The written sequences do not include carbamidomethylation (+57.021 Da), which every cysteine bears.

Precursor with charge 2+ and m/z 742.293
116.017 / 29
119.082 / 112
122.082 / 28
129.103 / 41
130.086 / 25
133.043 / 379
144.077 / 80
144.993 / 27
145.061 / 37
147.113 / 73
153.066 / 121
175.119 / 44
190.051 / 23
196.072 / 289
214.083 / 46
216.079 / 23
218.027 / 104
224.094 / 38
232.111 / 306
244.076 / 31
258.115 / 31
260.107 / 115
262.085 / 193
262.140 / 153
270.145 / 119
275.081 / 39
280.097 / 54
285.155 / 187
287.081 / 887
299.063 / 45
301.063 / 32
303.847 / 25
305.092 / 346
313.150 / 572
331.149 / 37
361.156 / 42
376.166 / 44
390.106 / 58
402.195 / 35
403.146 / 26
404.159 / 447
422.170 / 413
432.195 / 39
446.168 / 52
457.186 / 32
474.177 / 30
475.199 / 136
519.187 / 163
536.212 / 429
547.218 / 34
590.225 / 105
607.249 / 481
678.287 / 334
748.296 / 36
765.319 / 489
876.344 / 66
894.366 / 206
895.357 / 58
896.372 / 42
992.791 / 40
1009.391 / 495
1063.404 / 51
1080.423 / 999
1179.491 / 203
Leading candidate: [Carbamyl]-TCVADESAANCDK
Match confidence: probable
Molecular formula: C55H90N18O26S2 | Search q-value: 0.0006 | Precursor neutral mass: 1482.571 Da
Peaks accounted for:
ion	m/z
y1 +K	147.11
y2 +D	262.14
y3 +C	422.17
y4 +N	536.21
y5 +A	607.25
y6 +A	678.29
y7 +S	765.32
y8 +E	894.37
y9 +D	1009.39
y10 +A	1080.42
y11 +V	1179.49
b1 +[Carbamyl]-T	145.06
b2 +C	305.09
b3 +V	404.16
b4 +A	475.20
b5 +D	590.23
y1-H2O	129.10
y1-NH3	130.09
y4-NH3	519.19
y7-NH3	748.30
y8-H2O	876.34
y10-NH3	1063.40
b2-H2O	287.08
b4-H2O	457.19
a3	376.17
int. CV-CO	232.11
int. CV	260.11
int. NC	275.08
int. NCD	390.11
int. ADES	403.15
int. CVAD	446.17
immonium C(cam)	133.04

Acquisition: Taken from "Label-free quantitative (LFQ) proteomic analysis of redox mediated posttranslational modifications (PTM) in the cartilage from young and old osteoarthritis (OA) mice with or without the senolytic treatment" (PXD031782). Sample source (organism): Mus musculus. Conditions of this sample: strain: C57BL/6; material: knee joint cartilage; health: osteoarthritis (anterior cruciate ligament transection). Digestion of the proteins employed trypsin. Source instrument: Q Exactive HF.